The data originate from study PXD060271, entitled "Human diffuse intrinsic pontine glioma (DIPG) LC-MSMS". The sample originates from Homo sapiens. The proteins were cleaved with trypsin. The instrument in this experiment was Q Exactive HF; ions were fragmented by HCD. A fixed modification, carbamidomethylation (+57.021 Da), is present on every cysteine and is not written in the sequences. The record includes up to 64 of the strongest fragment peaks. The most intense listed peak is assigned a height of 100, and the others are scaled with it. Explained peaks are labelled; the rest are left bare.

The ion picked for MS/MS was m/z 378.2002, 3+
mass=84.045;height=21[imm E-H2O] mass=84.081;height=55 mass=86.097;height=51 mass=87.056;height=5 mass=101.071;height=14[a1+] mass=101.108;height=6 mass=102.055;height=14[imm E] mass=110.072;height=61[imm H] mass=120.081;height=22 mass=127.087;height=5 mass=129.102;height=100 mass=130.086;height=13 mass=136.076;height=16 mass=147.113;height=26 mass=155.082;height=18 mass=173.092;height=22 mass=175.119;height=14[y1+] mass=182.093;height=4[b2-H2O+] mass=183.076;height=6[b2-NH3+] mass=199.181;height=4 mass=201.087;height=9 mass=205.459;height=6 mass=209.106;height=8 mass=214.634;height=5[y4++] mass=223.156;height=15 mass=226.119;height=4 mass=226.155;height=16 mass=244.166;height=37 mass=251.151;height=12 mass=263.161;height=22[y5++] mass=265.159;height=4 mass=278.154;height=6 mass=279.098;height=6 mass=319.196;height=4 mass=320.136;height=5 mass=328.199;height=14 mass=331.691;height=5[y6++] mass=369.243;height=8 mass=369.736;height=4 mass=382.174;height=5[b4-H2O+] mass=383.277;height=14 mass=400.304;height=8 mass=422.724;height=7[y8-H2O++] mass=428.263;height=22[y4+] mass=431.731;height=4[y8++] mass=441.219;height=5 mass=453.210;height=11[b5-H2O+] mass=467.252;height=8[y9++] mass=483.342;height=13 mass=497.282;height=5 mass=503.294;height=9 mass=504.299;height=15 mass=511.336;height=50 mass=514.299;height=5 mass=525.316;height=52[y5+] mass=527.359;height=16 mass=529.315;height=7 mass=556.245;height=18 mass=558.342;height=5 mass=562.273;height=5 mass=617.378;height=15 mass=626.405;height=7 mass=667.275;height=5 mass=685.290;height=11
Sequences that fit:
* QAAEAHPPVGR (prob. 99%)
Mods: none; Molecular formula: C48H77N17O15; Calculated mass: 1131.5785 Da; Precursor error: +0.2 ppm; Share of listed intensity explained: 28%; Backbone bonds with an ion: 6 of 10; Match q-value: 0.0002; Residues whose order the peaks leave open: Q1-A2, E4-A5, P8-G10